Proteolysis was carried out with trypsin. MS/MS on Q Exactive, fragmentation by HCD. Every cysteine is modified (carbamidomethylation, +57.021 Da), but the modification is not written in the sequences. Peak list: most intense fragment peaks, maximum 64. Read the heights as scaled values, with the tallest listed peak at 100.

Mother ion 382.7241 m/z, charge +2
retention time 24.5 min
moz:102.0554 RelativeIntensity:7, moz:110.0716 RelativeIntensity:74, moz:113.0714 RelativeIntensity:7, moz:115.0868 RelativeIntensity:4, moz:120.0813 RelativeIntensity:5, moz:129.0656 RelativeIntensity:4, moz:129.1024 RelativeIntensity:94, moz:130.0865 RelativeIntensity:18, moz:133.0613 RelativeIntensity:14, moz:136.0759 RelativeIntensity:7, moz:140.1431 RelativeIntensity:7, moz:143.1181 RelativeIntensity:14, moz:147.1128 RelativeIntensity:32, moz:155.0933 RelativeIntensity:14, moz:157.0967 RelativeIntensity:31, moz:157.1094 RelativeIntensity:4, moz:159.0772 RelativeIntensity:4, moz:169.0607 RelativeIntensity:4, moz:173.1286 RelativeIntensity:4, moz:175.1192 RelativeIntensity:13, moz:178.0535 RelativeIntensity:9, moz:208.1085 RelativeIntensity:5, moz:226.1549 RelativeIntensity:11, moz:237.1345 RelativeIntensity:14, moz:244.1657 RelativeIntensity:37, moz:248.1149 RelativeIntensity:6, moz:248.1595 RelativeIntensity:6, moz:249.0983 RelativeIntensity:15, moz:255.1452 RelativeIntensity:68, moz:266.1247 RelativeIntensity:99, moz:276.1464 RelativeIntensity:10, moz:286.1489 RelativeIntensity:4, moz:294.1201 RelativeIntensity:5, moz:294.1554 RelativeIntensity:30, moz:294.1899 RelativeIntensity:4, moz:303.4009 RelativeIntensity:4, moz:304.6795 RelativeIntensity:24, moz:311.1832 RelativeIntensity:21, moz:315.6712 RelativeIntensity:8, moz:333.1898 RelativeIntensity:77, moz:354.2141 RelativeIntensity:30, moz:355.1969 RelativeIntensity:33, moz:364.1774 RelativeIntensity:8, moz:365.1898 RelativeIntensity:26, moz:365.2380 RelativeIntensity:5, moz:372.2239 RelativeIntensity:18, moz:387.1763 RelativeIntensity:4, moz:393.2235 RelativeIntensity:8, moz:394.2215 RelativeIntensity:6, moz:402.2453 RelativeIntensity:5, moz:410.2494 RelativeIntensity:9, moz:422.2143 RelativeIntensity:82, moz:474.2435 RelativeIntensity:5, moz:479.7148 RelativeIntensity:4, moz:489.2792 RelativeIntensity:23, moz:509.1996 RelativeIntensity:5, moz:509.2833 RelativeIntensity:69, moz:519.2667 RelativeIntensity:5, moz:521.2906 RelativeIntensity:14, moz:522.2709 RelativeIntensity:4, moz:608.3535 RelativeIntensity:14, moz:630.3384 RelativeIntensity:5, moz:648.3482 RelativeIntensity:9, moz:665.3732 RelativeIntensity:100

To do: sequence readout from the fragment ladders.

The neutral mass of the precursor (m/z 382.7241, 2+) is 763.434 Da.

The y-ion series, read from the C-terminus, with a start of 19.018 (water plus a proton):
y1 147.1128: +128.0950 = K
y2 244.1657: +97.0529 = P
y3 372.2239: +128.0582 = Q
y4 509.2833: +137.0594 = H
y5 608.3535: +99.0702 = V
y6 665.3732: +57.0197 = G
Subtract the last y ion from the whole peptide (MH+): 99.07 = V

The b ladder begins at 1.007 (a proton) and is read from the N-terminus:
b? 157.0967: +156.0894 = a gap (could be R, or G + V, in either order)
b? 393.2235: +236.1268 = a gap (could be H + V, in either order)
Remaining mass between the last b ion and MH+ - H2O: 353.21 = a stretch of undetermined residues

The matching peptide is VGVHQPK; 763.434 Da is its calculated mass.

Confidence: very high, 99%
Peaks accounted for: [(147.1128, "y1"), (244.1657, "y2"), (372.2239, "y3"), (509.2833, "y4"), (255.1452, "y4²⁺"), (608.3535, "y5"), (304.6795, "y5²⁺"), (665.3732, "y6"), (333.1898, "y6²⁺"), (157.0967, "b2"), (393.2235, "b4"), (130.0865, "y1-NH3"), (226.1549, "y2-H2O"), (354.2141, "y3-H2O"), (355.1969, "y3-NH3"), (648.3482, "y6-NH3"), (129.1024, "a2"), (237.1345, "int(VH)"), (266.1247, "int(HQ)"), (294.1554, "int(GVH)"), (422.2143, "int(GVHQ)"), (110.0716, "imm(H)")]